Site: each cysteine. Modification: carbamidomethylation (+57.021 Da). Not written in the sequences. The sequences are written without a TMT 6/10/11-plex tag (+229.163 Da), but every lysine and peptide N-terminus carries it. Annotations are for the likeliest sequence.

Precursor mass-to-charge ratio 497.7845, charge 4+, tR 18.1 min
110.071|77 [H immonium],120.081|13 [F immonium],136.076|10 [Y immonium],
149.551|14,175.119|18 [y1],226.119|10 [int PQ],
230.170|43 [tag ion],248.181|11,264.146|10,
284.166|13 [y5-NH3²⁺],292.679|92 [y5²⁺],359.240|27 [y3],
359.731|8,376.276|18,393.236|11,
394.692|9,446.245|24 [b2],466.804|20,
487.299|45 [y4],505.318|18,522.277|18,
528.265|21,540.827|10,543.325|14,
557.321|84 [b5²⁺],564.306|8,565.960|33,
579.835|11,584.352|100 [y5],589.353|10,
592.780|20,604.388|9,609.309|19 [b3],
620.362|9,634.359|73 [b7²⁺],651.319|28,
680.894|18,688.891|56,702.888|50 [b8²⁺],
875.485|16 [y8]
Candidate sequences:
1. TDYFKPGHPQALR (confident, 99%)
Formula: C86[13C]8H144N22[15N]2O23 | Monoisotopic mass: 1987.1045 Da | Precursor mass error: +2.2 ppm | Bonds covered: 8 of 12 | Taxon: Homo sapiens | Precursor neutral mass: 1987.109 Da | Order not fixed by the main ion series: T1-D2, F4-K5, P6-G7, A11-L12

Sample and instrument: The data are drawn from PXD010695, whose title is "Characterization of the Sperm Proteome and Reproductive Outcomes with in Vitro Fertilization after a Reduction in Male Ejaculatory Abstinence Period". The sample originates from Homo sapiens. Recorded for this sample: material: sperm from semen; clinical group: normal. Digest: trypsin. Peptides were fragmented with HCD and the spectra were recorded on Orbitrap Fusion.